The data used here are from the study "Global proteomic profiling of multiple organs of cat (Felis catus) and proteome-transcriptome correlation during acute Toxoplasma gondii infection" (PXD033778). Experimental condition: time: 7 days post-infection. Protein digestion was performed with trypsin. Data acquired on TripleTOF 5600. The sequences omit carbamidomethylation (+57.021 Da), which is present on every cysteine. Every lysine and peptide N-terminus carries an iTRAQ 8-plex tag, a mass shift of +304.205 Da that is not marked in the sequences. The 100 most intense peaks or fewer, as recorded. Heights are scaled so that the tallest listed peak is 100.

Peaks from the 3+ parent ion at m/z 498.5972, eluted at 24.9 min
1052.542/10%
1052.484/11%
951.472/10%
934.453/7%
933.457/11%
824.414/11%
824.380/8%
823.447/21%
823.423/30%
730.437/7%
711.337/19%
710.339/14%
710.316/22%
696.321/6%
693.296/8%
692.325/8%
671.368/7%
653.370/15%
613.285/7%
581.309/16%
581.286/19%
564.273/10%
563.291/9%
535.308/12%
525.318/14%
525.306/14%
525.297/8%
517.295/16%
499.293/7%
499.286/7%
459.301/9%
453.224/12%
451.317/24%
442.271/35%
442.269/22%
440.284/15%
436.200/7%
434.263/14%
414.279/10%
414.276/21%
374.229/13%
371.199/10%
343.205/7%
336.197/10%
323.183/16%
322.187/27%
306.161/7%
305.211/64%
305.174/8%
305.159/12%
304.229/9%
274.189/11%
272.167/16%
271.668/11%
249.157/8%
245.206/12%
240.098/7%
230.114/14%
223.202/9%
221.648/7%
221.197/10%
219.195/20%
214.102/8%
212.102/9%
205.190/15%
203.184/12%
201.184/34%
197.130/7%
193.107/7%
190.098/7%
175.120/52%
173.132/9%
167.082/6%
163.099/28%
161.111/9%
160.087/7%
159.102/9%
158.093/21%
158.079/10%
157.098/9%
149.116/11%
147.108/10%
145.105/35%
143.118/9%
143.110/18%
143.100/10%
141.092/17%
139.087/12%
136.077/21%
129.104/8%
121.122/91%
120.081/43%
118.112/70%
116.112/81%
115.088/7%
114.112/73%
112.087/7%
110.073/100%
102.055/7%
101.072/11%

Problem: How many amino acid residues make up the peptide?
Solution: 9 residues long.

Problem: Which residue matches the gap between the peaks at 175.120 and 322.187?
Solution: The spacing comes out at 147.067. That corresponds to phenylalanine (F), residue mass 147.068.

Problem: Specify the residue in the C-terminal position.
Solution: R = arginine.

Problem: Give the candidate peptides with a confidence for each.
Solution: HTQLEQMFR, 99%

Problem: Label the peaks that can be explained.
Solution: [(101.072, "immonium Q"), (102.055, "immonium E"), (110.073, "immonium H"), (112.087, "immonium R-NH3"), (114.112, "tag reporter"), (116.112, "tag reporter"), (118.112, "tag reporter"), (121.122, "tag reporter"), (158.093, "y(1)-NH3"), (175.120, "y(1)"), (272.167, "b(2)^2"), (305.159, "y(2)-NH3"), (305.211, "intact tag"), (322.187, "y(2)"), (336.197, "b(3)^2"), (414.276, "a(1)"), (436.200, "y(3)-NH3"), (442.271, "b(1)"), (453.224, "y(3)"), (525.306, "b(2)-H2O"), (581.286, "y(4)"), (653.370, "b(3)-H2O"), (671.368, "b(3)"), (692.325, "y(5)-H2O"), (693.296, "y(5)-NH3"), (710.339, "y(5)"), (823.423, "y(6)"), (933.457, "y(7)-H2O"), (934.453, "y(7)-H2O 13C"), (951.472, "y(7)")]

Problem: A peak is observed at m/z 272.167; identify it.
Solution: At m/z 272.167: b(2)^2, corresponding to the first 2 residues (HT), charge 2+.

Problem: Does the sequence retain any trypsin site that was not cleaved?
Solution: No.